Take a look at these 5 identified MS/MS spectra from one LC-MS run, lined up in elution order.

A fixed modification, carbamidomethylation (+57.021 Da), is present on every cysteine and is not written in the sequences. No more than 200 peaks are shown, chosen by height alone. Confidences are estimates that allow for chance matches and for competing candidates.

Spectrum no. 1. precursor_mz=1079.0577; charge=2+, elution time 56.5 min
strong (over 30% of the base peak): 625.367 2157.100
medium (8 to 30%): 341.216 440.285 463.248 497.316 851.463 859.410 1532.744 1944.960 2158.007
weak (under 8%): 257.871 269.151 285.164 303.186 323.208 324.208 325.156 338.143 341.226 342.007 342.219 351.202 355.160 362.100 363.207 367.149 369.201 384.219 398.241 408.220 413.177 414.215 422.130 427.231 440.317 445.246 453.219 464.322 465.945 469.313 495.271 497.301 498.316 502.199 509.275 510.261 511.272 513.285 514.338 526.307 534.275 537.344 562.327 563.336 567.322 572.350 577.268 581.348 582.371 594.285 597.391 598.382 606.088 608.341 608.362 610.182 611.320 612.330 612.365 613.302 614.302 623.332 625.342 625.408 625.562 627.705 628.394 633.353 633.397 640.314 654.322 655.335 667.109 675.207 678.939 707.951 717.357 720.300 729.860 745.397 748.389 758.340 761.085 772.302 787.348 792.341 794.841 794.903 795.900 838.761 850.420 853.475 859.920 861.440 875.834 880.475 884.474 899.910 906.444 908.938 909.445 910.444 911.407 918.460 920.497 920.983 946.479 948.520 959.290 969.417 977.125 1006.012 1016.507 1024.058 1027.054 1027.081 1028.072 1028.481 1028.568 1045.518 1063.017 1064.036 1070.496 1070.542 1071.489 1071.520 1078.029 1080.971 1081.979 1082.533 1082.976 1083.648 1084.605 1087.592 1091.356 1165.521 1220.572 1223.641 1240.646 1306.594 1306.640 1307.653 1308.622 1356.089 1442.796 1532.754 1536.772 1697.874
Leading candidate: VIQVGQPEPQYGNNAVTNTK, confident
Fragment ions:
323.208: b3-H2O
341.216: b3
355.160: QPE internal
398.241: IQVG internal
440.285: b4
445.246: y4-H2O
463.248: y4
469.313: a5
497.316: b5
498.316: b5 isotope
562.327: y5
608.341: b6-NH3
625.367: b6
633.353: y6
850.420: y16-H2O(2+)
851.463: b8
859.410: y16(2+)
861.440: y8
908.938: y17(2+)
909.445: y17(2+) isotope
918.460: y9
948.520: b9
1070.542: precursor-NH3(2+)
1306.640: y12
1532.744: y14
1944.960: y18
2157.100: precursor

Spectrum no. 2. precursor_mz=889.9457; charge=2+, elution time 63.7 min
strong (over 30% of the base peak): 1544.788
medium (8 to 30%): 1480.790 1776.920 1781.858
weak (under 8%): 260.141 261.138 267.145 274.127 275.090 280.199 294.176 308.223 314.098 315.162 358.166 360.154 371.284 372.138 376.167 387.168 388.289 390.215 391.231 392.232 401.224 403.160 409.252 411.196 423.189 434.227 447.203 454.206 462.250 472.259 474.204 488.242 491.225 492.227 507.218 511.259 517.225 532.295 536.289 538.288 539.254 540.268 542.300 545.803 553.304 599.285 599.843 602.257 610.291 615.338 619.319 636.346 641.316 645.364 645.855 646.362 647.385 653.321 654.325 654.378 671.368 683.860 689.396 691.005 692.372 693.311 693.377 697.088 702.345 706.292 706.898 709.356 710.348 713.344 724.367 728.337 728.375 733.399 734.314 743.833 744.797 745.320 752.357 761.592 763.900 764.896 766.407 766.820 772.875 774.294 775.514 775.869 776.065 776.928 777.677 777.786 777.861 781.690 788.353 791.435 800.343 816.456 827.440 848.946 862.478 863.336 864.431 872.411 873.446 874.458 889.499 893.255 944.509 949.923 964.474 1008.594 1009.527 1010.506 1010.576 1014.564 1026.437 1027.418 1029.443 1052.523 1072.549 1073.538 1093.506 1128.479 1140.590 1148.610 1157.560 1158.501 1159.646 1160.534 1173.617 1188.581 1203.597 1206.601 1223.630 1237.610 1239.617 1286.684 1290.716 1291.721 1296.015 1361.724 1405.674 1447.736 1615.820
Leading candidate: YAPPLTEDM(+15.99)LDELKK, fairly confident
Fragment ions:
388.289: y3
411.196: b4-H2O
538.288: PPLTE internal
542.300: b5
610.291: y10-H2O(2+)
615.338: y5-NH3
692.372: y12-CH4SO(2+)
724.367: y12(2+)
763.900: y13-H2O(2+)
874.458: y7-H2O
1072.549: y9-CH4SO
1237.610: y10
1286.684: y11-CH4SO
1447.736: y12
1480.790: y13-CH4SO
1544.788: y13
1615.820: y14

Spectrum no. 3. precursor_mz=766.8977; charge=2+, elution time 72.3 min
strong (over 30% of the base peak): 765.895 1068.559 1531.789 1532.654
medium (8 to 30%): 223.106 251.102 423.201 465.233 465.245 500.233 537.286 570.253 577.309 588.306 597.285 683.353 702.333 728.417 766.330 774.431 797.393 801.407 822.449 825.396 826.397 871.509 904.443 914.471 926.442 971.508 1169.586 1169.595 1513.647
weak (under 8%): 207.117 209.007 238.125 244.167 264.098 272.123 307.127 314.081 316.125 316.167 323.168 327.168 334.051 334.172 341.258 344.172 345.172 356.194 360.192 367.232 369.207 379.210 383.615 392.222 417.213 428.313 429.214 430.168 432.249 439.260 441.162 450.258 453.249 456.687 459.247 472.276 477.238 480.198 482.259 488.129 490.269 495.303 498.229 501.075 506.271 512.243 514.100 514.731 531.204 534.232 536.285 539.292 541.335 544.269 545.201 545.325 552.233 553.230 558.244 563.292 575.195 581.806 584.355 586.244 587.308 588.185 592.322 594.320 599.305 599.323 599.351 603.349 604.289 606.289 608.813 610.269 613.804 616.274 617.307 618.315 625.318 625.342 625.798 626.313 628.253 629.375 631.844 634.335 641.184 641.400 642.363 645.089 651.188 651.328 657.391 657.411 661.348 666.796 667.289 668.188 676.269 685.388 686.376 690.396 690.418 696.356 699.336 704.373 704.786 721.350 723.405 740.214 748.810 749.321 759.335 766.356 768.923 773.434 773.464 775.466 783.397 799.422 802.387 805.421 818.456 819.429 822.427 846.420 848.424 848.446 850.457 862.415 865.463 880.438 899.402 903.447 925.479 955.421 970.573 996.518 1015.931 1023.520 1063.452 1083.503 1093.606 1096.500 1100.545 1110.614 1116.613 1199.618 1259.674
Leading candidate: SYITPGLVDDVEPK, confident
Fragment ions:
223.106: a2
244.167: y2
251.102: b2
367.232: PGLV internal
465.233: b4
472.276: y4
482.259: PGLVD internal
544.269: b5-H2O
587.308: y5
597.285: PGLVDD internal
702.333: y6
783.397: y7-H2O
801.407: y7
914.471: y8
971.508: y9
1068.559: y10
1169.595: y11

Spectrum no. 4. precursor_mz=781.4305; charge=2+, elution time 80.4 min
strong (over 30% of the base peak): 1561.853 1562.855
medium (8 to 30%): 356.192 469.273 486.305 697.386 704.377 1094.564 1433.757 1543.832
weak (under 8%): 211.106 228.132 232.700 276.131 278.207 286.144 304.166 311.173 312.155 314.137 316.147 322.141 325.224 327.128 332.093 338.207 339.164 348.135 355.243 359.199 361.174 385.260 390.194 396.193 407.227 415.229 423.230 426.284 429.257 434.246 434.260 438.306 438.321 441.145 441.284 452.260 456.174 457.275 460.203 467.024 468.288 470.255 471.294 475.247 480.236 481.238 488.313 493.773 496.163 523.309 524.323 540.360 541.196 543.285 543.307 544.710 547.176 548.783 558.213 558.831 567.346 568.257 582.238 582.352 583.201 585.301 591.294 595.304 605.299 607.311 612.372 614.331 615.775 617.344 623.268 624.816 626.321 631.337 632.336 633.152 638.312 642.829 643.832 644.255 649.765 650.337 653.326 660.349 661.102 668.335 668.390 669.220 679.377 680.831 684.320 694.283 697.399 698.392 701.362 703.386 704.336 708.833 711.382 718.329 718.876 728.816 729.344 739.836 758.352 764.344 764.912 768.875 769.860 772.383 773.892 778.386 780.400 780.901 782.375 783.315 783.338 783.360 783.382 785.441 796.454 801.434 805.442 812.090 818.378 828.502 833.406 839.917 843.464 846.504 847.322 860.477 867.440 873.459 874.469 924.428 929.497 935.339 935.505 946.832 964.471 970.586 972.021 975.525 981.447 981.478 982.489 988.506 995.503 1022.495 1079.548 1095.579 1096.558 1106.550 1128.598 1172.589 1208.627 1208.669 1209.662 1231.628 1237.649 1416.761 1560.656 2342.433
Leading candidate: KPVLETLMSEVTSK, fairly confident
Fragment ions:
325.224: b3
434.260: y4
438.306: b4
567.346: b5
614.331: b11(2+)
650.337: y6
660.349: y12-NH3(2+)
668.390: b6
764.344: y7-NH3
995.503: y9
1106.550: y10-H2O
1128.598: b10
1209.662: b11-H2O
1237.649: y11
1433.757: y13
1561.853: precursor
1562.855: precursor isotope

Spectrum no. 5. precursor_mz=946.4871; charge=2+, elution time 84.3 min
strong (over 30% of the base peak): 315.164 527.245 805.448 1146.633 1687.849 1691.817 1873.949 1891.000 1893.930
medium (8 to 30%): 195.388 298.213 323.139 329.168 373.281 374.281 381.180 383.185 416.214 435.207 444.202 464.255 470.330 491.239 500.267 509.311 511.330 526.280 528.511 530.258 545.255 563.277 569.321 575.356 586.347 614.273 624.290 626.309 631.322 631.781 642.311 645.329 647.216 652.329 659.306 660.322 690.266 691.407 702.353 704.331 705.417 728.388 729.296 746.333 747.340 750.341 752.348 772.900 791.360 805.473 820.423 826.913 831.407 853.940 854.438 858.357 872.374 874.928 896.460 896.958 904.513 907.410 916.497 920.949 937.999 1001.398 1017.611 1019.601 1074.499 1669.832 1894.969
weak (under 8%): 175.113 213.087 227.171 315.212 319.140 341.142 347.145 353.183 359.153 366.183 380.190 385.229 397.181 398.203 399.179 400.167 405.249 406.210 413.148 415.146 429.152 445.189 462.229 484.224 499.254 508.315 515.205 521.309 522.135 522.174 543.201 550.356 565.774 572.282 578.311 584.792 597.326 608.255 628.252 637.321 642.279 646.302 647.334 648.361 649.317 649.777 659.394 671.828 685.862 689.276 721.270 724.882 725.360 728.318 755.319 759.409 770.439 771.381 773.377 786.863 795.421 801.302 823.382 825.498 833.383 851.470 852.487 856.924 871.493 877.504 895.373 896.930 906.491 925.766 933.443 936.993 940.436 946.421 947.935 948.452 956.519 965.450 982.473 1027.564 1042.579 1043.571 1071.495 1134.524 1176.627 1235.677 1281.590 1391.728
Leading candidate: SVQTENSELVTEMALLK, confident
Fragment ions:
298.213: ALL internal
315.164: b3
359.153: QTE internal
373.281: y3
398.203: b4-H2O
416.214: b4
509.311: y9(2+)
527.245: b5-H2O
545.255: b5
575.356: y5
642.279: b6-NH3
659.306: b6
728.318: b7-H2O
729.296: b7-NH3
746.333: b7
747.340: b7 isotope
805.448: y7
858.357: b8-NH3
904.513: y8
1017.611: y9
1146.633: y10
1687.849: y15-H2O

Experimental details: The biological material was derived from Schizosaccharomyces pombe 927. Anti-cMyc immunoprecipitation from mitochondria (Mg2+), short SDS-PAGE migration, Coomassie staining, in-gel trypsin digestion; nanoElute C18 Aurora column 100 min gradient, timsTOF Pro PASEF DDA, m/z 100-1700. The sample: material: mitochondria; extract: anti-cMyc immunoprecipitate. Cleavage enzyme: trypsin. Acquired on timsTOF Pro.